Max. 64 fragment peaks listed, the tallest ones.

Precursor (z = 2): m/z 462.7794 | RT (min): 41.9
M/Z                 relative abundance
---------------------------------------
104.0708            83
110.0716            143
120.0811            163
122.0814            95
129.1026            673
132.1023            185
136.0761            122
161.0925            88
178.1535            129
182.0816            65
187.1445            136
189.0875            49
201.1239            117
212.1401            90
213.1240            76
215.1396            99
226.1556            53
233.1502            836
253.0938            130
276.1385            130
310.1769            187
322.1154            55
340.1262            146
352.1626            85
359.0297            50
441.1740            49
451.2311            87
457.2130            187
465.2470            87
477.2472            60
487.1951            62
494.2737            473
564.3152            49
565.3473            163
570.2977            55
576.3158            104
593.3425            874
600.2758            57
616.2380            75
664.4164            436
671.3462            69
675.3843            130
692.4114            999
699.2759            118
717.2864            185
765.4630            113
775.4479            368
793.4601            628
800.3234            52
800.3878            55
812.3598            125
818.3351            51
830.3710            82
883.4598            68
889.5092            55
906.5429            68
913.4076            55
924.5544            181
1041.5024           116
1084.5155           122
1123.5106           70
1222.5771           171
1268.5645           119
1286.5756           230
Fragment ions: 110.0716 immonium H, 132.1023 y1, 201.1239 int VT, 215.1396 y2-H2O, 233.1502 y2, 253.0938 int DH, 352.1626 int DHV, 451.2311 int DHVV, 465.2470 int LDHV, 477.2472 b4-NH3, 494.2737 b4, 565.3473 a5, 576.3158 b5-NH3, 593.3425 b5, 664.4164 a6, 675.3843 b6-NH3, 692.4114 b6, 765.4630 a7, 775.4479 b7-H2O, 793.4601 b7, 924.5544 parent
Candidate sequences:
* KLDHVVTI - 75%
* KHLDVVTL - 25%
More than one peptide fits the precursor and some of the fragments.
Likely interfering peptide: TSDHFETIM[+15.9949]KY (3+, m/z 463.21): 182.0816 y1, 189.0875 b2, 310.1769 y2, 441.1740 b4, 457.2130 y3, 570.2977 y4, 671.3462 y5, 717.2864 b6, 800.3878 y6, 818.3351 b7, 1084.5155 y8, 1286.5756 y10

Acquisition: Organism: Homo sapiens. Experimental condition: strain: HCT116; material: colon cancer cells. Sample preparation did not include digestion with a protease. The spectra were recorded on Orbitrap Fusion Lumos.